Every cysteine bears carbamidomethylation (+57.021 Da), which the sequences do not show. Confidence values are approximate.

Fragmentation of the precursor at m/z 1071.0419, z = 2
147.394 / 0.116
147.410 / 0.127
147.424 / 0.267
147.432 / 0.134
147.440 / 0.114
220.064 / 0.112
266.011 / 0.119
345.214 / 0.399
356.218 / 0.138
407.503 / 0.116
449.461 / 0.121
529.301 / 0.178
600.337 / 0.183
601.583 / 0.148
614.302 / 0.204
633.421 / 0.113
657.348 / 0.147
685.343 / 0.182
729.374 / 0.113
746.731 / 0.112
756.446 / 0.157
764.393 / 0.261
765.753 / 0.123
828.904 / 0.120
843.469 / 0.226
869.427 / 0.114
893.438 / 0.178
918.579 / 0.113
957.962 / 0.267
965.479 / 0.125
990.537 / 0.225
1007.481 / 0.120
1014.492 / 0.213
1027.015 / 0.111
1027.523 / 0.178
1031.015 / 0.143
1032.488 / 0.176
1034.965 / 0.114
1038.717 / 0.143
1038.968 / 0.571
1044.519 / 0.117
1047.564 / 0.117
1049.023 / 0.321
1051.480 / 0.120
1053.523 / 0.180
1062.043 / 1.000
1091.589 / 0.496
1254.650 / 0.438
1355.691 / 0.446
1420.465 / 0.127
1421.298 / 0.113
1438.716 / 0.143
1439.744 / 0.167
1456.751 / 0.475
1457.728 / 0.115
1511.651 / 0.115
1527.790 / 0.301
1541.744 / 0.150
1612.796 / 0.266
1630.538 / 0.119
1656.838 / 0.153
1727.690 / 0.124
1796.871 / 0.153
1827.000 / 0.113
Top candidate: LLEEEATTYTFSRAPSPTK
Reliability: 99%
Next best: nothing close
Precursor error: +0.2 ppm
Explained intensity: 60%
Order taken from the database: P15-S16, P17-K19
Peak annotations:
y3+: 345.214
b3+: 356.218
y5+: 529.301
y6+: 600.337
b5+: 614.302
a6+: 657.348
b6+: 685.343
y7+: 756.446
y14++: 764.393
y15++: 828.904
y8+: 843.469
b8-H2O+: 869.427
y16++: 893.438
y17++: 957.962
y9+: 990.537
y18++: 1014.492
b9-H2O+: 1032.488
prec-H2O++: 1062.043
y10+: 1091.589
y11+: 1254.650
y12+: 1355.691
y13-H2O+: 1438.716
y13-NH3+: 1439.744
y13+: 1456.751
y14+: 1527.790
b13+: 1541.744
b14+: 1612.796
y15+: 1656.838
b16+: 1796.871

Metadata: Fragmentation was carried out by HCD. Origin: chemical peptide synthesis.